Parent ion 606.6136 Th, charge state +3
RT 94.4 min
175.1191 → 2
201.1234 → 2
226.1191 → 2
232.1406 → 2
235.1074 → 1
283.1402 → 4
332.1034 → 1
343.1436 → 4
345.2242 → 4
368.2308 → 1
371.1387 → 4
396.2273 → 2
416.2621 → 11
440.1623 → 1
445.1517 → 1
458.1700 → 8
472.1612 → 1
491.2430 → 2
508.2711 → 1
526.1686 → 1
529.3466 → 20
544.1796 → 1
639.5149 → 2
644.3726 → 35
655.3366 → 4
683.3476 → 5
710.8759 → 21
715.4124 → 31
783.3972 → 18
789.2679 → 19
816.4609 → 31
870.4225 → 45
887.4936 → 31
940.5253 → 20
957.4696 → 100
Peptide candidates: {"C(pyrocam)GGLSC(cam)NGAAATADLALGR": "70%"}
Precursor neutral mass: 1816.819 Da
Fragment assignments:
175.1191	y1
201.1234	internal LS
232.1406	y2
332.1034	internal C(cam)NG
343.1436	a4
345.2242	y3
371.1387	b4
416.2621	y4
440.1623	b5-H2O
458.1700	b5
529.3466	y5
644.3726	y6
715.4124	y7
789.2679	b8
816.4609	y8
887.4936	y9
940.5253	y10-H2O

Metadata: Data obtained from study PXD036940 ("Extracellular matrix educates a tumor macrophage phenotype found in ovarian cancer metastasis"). Origin (species): Homo sapiens. Conditions of this sample: clinical group: ovarian cancer metastasis; extract: ECM enrichment, urea solubilization, trypsin digest. Digestion of the proteins employed trypsin. MS used: Q Exactive.